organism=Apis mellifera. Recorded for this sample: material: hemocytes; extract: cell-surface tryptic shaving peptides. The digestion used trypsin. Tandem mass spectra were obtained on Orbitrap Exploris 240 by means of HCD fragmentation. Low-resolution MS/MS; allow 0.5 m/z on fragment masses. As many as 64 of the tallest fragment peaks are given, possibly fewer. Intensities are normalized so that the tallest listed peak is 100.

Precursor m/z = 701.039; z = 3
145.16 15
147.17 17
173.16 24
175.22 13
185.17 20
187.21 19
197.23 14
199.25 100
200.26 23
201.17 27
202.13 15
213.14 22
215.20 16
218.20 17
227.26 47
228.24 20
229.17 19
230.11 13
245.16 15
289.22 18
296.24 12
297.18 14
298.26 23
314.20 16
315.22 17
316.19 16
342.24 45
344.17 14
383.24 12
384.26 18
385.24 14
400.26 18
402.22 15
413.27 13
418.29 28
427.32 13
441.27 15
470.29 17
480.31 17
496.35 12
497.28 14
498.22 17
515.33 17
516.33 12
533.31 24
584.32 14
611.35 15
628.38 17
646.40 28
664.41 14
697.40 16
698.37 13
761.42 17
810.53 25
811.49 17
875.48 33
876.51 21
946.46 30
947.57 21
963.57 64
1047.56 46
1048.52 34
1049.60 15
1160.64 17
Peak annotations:
- y1, 147.17
- y2, 218.20
- y3, 289.22
- y3^2+, 145.16
- y4, 418.29
- y5, 533.31
- y6, 646.40
- y7, 761.42
- y8, 875.48
- y9, 946.46
- y10, 1047.56
- y11, 1160.64
- b2, 227.26
- b3, 298.26
- b4, 427.32
- y2-NH3, 201.17
- y4-H2O, 400.26
- b5-H2O, 496.35
- b6-NH3, 611.35
- b8-H2O, 810.53
- a2, 199.25
- y5-H2O or y10-H2O^2+, 515.33
- b6 or y6-H2O, 628.38
- y8 isotope, 876.51
- y9 isotope, 947.57
- y10 isotope, 1048.52
Peptide matches: {"LLAESNLSIITANDLDEAAK": 0.99}
Calculated mass: 2100.0950 Da
Bonds covered: 14 of 19
Species: Apis mellifera